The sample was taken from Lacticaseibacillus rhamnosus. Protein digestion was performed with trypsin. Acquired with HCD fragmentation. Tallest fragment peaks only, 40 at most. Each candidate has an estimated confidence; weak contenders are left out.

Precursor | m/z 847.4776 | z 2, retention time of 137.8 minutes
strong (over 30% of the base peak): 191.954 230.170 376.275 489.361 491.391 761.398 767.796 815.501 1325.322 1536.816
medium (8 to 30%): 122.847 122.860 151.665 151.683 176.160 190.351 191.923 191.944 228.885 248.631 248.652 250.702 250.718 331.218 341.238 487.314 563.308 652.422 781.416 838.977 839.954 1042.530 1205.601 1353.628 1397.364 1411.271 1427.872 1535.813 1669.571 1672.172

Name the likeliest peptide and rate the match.
[+229.1629]-TMTFANFYLK[+229.1629]
Reliability: firm

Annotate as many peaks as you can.
ion	m/z
whole tag	230.17
b1+	331.22
y1+	376.28
y2+	489.36
b3+	563.31
y3+	652.42
b5+	781.42
b7+	1042.53
b8+	1205.60

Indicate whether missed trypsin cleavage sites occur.
No.

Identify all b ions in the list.
b1, b3, b5, b7 and b8.